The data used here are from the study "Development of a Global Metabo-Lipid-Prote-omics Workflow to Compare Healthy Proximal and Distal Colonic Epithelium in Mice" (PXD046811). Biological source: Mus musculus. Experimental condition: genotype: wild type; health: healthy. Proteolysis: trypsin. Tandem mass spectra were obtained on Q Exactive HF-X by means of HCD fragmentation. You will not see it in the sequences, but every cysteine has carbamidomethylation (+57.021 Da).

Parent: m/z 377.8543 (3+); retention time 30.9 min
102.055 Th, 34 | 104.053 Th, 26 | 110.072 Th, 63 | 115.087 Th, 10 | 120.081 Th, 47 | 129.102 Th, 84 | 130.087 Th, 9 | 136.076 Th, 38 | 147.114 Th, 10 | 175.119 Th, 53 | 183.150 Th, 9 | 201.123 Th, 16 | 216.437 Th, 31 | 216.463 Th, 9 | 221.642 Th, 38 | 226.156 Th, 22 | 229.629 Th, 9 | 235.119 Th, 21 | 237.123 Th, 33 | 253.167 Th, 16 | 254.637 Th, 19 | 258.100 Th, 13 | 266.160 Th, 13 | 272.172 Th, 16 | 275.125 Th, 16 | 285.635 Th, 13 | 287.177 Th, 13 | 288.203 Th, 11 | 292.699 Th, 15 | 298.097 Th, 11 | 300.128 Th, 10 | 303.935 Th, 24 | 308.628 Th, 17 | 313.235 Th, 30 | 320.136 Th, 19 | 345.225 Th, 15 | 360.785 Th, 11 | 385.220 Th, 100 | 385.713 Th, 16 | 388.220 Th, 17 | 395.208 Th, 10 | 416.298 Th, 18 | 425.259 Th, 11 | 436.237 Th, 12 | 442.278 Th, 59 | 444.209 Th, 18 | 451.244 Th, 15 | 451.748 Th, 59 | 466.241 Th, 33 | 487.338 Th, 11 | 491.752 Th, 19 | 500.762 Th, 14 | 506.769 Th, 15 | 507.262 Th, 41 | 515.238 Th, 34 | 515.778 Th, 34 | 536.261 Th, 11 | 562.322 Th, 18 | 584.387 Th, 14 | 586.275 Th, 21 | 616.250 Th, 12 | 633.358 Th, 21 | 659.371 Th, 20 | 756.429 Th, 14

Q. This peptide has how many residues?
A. Number of residues: 9.

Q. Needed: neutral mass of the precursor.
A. 1130.541 Da, from (m/z − 1.00728) × 3.

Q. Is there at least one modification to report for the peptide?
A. Nope.

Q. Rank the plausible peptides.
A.
* METHAHLHR 98%

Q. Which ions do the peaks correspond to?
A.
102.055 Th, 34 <imm E> | 104.053 Th, 26 <imm M> | 110.072 Th, 63 <imm H> | 115.087 Th, 10 <none> | 120.081 Th, 47 <none> | 129.102 Th, 84 <none> | 130.087 Th, 9 <none> | 136.076 Th, 38 <none> | 147.114 Th, 10 <none> | 175.119 Th, 53 <y1> | 183.150 Th, 9 <none> | 201.123 Th, 16 <none> | 216.437 Th, 31 <none> | 216.463 Th, 9 <none> | 221.642 Th, 38 <none> | 226.156 Th, 22 <none> | 229.629 Th, 9 <none> | 235.119 Th, 21 <none> | 237.123 Th, 33 <none> | 253.167 Th, 16 <none> | 254.637 Th, 19 <none> | 258.100 Th, 13 <none> | 266.160 Th, 13 <none> | 272.172 Th, 16 <none> | 275.125 Th, 16 <none> | 285.635 Th, 13 <none> | 287.177 Th, 13 <none> | 288.203 Th, 11 <none> | 292.699 Th, 15 <none> | 298.097 Th, 11 <none> | 300.128 Th, 10 <none> | 303.935 Th, 24 <none> | 308.628 Th, 17 <none> | 313.235 Th, 30 <none> | 320.136 Th, 19 <none> | 345.225 Th, 15 <none> | 360.785 Th, 11 <none> | 385.220 Th, 100 <none> | 385.713 Th, 16 <y6++> | 388.220 Th, 17 <none> | 395.208 Th, 10 <none> | 416.298 Th, 18 <none> | 425.259 Th, 11 <y3> | 436.237 Th, 12 <y7++> | 442.278 Th, 59 <none> | 444.209 Th, 18 <none> | 451.244 Th, 15 <none> | 451.748 Th, 59 <none> | 466.241 Th, 33 <none> | 487.338 Th, 11 <none> | 491.752 Th, 19 <y8-H2O++> | 500.762 Th, 14 <y8++> | 506.769 Th, 15 <none> | 507.262 Th, 41 <none> | 515.238 Th, 34 <none> | 515.778 Th, 34 <none> | 536.261 Th, 11 <none> | 562.322 Th, 18 <y4> | 584.387 Th, 14 <none> | 586.275 Th, 21 <none> | 616.250 Th, 12 <none> | 633.358 Th, 21 <y5> | 659.371 Th, 20 <none> | 756.429 Th, 14 <none>

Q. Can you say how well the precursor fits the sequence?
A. The m/z calculates to 377.8541, so the error is +0.6 ppm.

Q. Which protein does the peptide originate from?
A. Bifunctional UDP-N-acetylglucosamine 2-epimerase/N-acetylmannosamine kinase (Gne, Q3UW64), residues 1 to 9.

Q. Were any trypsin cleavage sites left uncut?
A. Missed cleavages: none.